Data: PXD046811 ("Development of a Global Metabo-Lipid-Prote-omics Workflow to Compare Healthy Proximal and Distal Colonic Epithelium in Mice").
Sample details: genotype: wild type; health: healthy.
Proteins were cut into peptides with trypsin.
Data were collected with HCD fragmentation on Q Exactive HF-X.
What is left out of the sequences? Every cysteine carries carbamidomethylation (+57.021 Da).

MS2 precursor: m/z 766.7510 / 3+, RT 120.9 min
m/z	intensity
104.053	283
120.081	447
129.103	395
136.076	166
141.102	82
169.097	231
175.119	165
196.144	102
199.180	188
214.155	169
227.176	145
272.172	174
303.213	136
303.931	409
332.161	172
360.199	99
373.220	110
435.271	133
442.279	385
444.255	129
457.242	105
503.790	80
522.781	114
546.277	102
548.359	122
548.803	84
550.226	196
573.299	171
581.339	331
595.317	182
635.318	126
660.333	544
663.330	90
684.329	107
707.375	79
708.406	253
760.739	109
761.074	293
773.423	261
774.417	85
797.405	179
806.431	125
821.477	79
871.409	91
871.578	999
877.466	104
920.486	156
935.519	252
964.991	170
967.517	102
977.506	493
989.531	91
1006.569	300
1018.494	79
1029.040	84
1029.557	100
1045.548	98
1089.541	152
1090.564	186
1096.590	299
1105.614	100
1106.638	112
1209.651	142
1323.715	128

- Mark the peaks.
  104.05 = imm(M), 136.08 = imm(Y), 175.12 = y1, 214.16 = a2, 303.21 = y2, 332.16 = internal LMS, 503.79 = y8²⁺, 522.78 = b9-H2O²⁺, 595.32 = y4, 708.41 = y5, 760.74 = prec-H2O³⁺, 761.07 = prec-NH3³⁺, 821.48 = y6, 935.52 = y7, 964.99 = y16²⁺, 989.53 = y8-NH3, 1006.57 = y8, 1029.04 = y17²⁺, 1045.55 = b9-NH3, 1323.72 = y11

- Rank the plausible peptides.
  QIKPYTLMSMVANLLYEKR [confident, 99%]